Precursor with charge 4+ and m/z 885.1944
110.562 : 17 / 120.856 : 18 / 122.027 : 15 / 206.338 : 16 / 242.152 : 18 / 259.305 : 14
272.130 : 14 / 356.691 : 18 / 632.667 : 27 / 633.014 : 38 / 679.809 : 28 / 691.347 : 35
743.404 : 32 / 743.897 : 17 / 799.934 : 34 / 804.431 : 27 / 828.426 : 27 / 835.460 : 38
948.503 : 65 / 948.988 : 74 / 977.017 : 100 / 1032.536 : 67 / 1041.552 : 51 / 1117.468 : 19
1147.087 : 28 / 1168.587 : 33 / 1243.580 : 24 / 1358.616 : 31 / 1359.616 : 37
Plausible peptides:
1. AGLFDVSHMGEVDVQGPEALAFVNHLITNDVSR [high]
Modified residues: none | Molecular formula: C155H241N43O50S | Error: +3.6 ppm | Share of listed intensity explained: 62% | Bond coverage: 11 of 32 | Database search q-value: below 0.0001 | Source protein: Aminomethyltransferase (gcvT, A0A8S0WQU4) | Position in protein: 46-78 | Taxon: Acididesulfobacillus acetoxydans | Measured neutral mass: 3536.748 Da | Residues whose order the peaks leave open: A1-L3, F4-V12, V14-Q15, P17-E18, A21-V23, N24-L26, T28-R33
Fragment ions:
110.562 : 17 "none" / 120.856 : 18 "none" / 122.027 : 15 "none" / 206.338 : 16 "none" / 242.152 : 18 "b3" / 259.305 : 14 "none"
272.130 : 14 "none" / 356.691 : 18 "none" / 632.667 : 27 "y17+++" / 633.014 : 38 "none" / 679.809 : 28 "b13++" / 691.347 : 35 "y6"
743.404 : 32 "y13++" / 743.897 : 17 "none" / 799.934 : 34 "y14++" / 804.431 : 27 "y7" / 828.426 : 27 "none" / 835.460 : 38 "y15++"
948.503 : 65 "y17++" / 948.988 : 74 "none" / 977.017 : 100 "y18++" / 1032.536 : 67 "y19-NH3++" / 1041.552 : 51 "none" / 1117.468 : 19 "none"
1147.087 : 28 "none" / 1168.587 : 33 "y10" / 1243.580 : 24 "b12" / 1358.616 : 31 "b13" / 1359.616 : 37 "b13 isotope"

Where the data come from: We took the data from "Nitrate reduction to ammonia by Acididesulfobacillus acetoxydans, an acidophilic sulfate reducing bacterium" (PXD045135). Origin (species): Acididesulfobacillus acetoxydans. Conditions of this sample: strain: DSM 29876; material: cells; medium: anoxic basal medium with glycerol and yeast extract; time: mid-exponential phase; treatment: nitrate as electron acceptor (20 mM nitrate). The proteins underwent trypsin digestion. MS/MS on Orbitrap Exploris 480, fragmentation by HCD.